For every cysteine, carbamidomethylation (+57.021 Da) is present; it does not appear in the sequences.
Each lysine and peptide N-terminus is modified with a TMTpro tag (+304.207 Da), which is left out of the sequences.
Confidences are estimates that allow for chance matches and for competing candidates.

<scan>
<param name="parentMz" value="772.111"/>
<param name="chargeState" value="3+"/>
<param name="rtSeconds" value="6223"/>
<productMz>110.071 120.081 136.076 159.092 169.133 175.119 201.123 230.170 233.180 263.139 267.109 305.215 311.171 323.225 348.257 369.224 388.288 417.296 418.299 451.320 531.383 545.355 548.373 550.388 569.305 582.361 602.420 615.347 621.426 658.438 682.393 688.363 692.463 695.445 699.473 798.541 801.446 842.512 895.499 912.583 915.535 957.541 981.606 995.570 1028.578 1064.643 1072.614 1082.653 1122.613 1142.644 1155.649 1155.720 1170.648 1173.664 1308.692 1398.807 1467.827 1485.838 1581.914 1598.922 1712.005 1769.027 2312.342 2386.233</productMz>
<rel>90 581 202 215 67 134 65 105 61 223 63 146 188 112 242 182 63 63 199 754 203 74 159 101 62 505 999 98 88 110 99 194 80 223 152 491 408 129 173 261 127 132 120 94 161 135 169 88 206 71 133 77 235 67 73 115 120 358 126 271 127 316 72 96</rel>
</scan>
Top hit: LLAPVNCTIADFLMK
Match confidence: confident
Other contenders: none found
Modified residues: only the fixed ones
Elemental formula: C93[13C]14H178N20[15N]4O27S2
Matched intensity: 46%
Backbone bonds with an ion: 14 of 14
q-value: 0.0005
Species: Rattus norvegicus
Measured neutral mass: 2313.311 Da
Peak labels: 451.320 (y1 +K), 582.361 (y2 +M), 695.445 (y3 +L), 842.512 (y4 +F), 957.541 (y5 +D), 1028.578 (y6 +A), 418.299 (b1 +L), 531.383 (b2 +L), 602.420 (b3 +A), 699.473 (b4 +P), 798.541 (b5 +V), 912.583 (b6 +N), 1072.614 (b7 +C), 1173.664 (b8 +T), 1155.649 (b8-H2O), 311.171 (internal-PVN), 120.081 (Imm-F), 305.215 (whole tag)

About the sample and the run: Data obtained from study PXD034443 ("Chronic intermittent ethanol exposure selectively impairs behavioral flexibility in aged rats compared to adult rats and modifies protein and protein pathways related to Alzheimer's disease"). The sample material stems from Rattus norvegicus. The proteins underwent trypsin digestion. Note that the instrument was Q Exactive HF.